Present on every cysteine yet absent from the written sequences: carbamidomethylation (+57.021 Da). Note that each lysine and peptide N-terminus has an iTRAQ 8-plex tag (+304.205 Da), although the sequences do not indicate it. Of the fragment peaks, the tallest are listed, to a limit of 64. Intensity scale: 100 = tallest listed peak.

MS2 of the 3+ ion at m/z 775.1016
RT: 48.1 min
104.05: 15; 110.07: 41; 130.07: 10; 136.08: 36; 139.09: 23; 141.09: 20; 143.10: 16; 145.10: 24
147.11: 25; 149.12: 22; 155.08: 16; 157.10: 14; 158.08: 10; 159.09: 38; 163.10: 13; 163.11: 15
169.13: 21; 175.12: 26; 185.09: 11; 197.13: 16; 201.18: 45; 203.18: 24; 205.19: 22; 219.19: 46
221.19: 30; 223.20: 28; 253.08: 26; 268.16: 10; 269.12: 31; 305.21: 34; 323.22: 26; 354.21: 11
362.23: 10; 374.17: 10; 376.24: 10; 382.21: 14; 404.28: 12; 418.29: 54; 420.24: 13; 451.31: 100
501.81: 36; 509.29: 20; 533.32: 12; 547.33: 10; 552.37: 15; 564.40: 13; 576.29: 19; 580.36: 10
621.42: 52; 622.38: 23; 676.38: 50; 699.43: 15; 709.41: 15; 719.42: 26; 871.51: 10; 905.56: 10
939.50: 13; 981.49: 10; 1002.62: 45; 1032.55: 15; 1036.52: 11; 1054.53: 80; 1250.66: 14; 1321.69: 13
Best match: GFLSTEDPVAPGNLGLK, probability 99%
PTMs: only the fixed ones
Chemical formula: C91[13C]14H171N25[15N]2O31
Calculated monoisotopic mass: 2322.3045 Da
Precursor mass error: -9.2 ppm
Bond coverage: 12 of 16
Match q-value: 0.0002
Protein match: Carboxylic ester hydrolase (C7M84_000682, A0A3R7MER8)
Measured neutral mass: 2322.283 Da
Termini: one end was not made by the enzyme
Residues the ladder does not order: T5-E6, P8-V9, G12-L14
Annotated peaks: y1 (451.31), b7 (1054.53), y3 (621.42), y7 (1002.62), y7^2+ (501.81), whole tag (305.21), internal PGN (269.12), b3 (622.38), b2 (509.29), b4 (709.41), b9 (1250.66), internal PGNL (382.21), b10 (1321.69), b6 (939.50), y2 (564.40), b7-H2O (1036.52), internal PVA (268.16), b1 (362.23), y6 (905.56)

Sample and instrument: Source species: Penaeus vannamei. The peptides come from proteins digested with trypsin. Instrument = Q Exactive HF.